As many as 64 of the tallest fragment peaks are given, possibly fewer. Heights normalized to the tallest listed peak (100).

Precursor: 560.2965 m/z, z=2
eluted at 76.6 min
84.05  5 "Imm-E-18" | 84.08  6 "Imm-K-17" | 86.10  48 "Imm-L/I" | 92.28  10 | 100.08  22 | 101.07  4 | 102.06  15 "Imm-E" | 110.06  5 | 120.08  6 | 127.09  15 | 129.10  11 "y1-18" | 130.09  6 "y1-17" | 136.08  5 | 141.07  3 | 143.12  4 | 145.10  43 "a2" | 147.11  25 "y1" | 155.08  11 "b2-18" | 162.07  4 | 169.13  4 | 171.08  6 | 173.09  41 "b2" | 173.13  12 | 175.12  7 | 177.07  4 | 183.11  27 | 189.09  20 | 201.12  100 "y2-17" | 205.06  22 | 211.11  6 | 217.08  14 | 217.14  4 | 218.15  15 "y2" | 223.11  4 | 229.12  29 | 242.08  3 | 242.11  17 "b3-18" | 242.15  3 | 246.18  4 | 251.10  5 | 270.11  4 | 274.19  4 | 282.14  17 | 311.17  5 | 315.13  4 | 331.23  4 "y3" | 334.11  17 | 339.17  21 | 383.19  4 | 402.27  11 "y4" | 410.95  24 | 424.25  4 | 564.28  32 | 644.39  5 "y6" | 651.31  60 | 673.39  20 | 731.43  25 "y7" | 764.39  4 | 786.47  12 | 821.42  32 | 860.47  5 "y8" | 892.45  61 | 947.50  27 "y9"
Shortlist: {"ATSESLEAIAK": 0.99}
Modified residues: none; Chemical formula: C47H82N12O19; Precursor mass error: -3.1 ppm; Matched intensity: 42%; Bonds covered: 8 of 10; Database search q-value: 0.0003; Neutral mass: 1118.578 Da

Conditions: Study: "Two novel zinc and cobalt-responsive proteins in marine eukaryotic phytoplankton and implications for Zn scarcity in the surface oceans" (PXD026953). Recorded for this sample: organism: Thalassiosira pseudonana; strain: CCMP1335; material: whole cells; treatment: zinc added (no cobalt); time: log phase; medium: EDTA-buffered trace metal seawater medium. Peptides were generated by digestion with trypsin. The instrument in this experiment was Q Exactive.